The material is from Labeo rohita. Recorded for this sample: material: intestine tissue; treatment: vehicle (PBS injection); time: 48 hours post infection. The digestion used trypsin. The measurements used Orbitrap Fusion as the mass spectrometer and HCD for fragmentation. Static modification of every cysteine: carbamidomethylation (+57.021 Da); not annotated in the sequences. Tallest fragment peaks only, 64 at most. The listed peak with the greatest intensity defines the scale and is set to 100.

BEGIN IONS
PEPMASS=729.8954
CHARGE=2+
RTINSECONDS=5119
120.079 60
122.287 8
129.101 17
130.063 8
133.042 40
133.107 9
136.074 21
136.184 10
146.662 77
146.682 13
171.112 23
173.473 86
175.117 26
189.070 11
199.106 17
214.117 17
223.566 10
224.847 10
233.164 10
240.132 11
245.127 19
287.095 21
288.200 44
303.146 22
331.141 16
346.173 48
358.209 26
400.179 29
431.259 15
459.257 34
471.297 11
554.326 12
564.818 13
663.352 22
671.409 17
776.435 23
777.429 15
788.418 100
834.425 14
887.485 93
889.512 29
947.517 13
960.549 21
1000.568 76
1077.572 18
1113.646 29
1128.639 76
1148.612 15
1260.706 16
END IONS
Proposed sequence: LGCPAALLNFNIR
Estimated confidence: near certain
Modified residues: only the fixed ones
Precursor error: -3.5 ppm
Intensity explained: 30%
Residues whose order the peaks leave open: L1-G2, P4-A5, N9-N11
Peak assignments:
- F immonium, 120.079
- C(cam) immonium, 133.042
- b2, 171.112
- y1, 175.117
- PAA internal, 240.132
- y2, 288.200
- a3, 303.146
- b3, 331.141
- y5, 663.352
- y6, 776.435
- y7, 889.512
- y8, 960.549
- y10, 1128.639
Probable second peptide in the scan: TPFLLVGTQVDLR (2+, m/z 729.92): b2 199.106, b3 346.173, b4 459.257, b6 671.409, y7 788.418, y8 887.485, y9 1000.568, y10 1113.646